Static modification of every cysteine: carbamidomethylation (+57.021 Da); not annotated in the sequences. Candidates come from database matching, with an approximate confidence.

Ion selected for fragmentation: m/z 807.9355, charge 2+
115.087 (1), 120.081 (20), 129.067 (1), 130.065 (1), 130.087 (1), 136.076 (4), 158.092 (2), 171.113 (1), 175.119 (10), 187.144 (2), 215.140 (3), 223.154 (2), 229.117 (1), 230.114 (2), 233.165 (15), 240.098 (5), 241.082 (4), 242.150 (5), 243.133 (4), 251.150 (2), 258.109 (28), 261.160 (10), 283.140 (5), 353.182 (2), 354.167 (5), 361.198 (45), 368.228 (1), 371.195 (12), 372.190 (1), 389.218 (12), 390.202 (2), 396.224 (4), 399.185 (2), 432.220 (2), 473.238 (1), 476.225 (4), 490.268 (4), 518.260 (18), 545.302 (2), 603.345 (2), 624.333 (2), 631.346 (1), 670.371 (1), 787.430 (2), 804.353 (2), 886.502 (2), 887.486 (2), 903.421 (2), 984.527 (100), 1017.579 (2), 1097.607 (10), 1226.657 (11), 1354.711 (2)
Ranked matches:
1. FLQEIPANLIDWR, secure, 99%
Chemical formula: C76H115N19O20
Theoretical neutral mass: 1613.8566 Da
Precursor error: -0.1 ppm
Explained intensity: 87%
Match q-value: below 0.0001
Neutral mass: 1613.856 Da
Annotated peaks:
  120.08 immonium F
  158.09 y1-NH3
  175.12 y1
  215.14 EI-CO internal
  229.12 ID internal
  230.11 QE-CO internal
  233.17 a2
  240.10 QE-H2O internal
  242.15 LQ internal
  243.13 EI internal
  258.11 QE internal
  261.16 b2
  283.14 PAN internal
  353.18 LQE-H2O internal
  361.20 y2
  371.20 LQE internal
  372.19 b3-NH3
  389.22 b3
  396.22 IPAN internal
  476.23 y3
  490.27 a4
  518.26 b4
  624.33 PANLID internal
  631.35 b5
  984.53 y8
  1097.61 y9
  1226.66 y10
  1354.71 y11

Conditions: The material is from Microbacterium sp. Experimental condition: strain: HG3. Cleavage enzyme: trypsin. What were the spectra measured on? Q Exactive HF.